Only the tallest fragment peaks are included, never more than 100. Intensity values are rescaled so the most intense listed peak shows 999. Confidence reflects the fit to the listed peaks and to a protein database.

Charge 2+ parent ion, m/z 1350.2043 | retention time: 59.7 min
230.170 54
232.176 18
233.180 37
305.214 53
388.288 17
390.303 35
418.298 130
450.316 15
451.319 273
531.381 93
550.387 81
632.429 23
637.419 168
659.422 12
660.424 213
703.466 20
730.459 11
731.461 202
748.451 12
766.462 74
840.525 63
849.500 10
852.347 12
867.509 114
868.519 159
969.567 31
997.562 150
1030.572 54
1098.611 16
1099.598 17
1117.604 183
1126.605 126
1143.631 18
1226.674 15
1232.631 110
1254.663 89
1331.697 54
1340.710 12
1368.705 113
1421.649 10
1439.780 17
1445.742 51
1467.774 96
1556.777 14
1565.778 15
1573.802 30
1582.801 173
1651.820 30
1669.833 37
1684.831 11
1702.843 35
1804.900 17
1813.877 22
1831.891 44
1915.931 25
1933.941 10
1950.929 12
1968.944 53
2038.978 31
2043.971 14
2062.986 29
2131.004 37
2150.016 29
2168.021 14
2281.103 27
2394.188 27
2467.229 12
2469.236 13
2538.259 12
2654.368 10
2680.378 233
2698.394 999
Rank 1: (+304.21)-LLEAHEEQNVDSYTESVK(+304.21) 0.99
Modifications: a TMTpro tag on the N-terminus and a TMTpro tag on K18
Calculated monoisotopic mass: 2698.3947 Da
Backbone bonds with an ion: 17 of 17
Protein: Alpha-soluble NSF attachment protein (Napa, P54921)
Position in protein: 247-264
Taxon: Rattus norvegicus
Stretches of unproven order: none
Matched peaks: 305.214 [tag ion], 390.303 [a1], 418.298 [b1], 451.319 [y1], 531.381 [b2], 550.387 [y2], 632.429 [a3], 637.419 [y3], 660.424 [b3], 703.466 [a4], 731.461 [b4], 748.451 [y4-H2O], 766.462 [y4], 840.525 [a5], 849.500 [y5-H2O], 867.509 [y5], 868.519 [b5], 969.567 [a6], 997.562 [b6], 1030.572 [y6], 1098.611 [a7], 1099.598 [y7-H2O], 1117.604 [y7], 1126.605 [b7], 1226.674 [a8], 1232.631 [y8], 1254.663 [b8], 1331.697 [y9], 1340.710 [a9], 1368.705 [b9], 1439.780 [a10], 1445.742 [y10], 1467.774 [b10], 1556.777 [y11-NH3], 1565.778 [b11-NH3], 1573.802 [y11], 1582.801 [b11], 1651.820 [b12-H2O], 1669.833 [b12], 1684.831 [y12-H2O], 1702.843 [y12], 1813.877 [y13-H2O], 1831.891 [y13], 1915.931 [b14-H2O], 1933.941 [b14], 1950.929 [y14-H2O], 1968.944 [y14], 2062.986 [b15], 2150.016 [b16]

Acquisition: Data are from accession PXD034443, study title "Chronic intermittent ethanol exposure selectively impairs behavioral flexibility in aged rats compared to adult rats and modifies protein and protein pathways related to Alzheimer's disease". Sample source (organism): Rattus norvegicus. Sample conditions: material: hippocampus; time: aged (70 weeks old at start); tmt mix: ethanol gavage and water gavage rats; fraction: 17. The proteins underwent trypsin digestion. Acquisition was done on Q Exactive HF.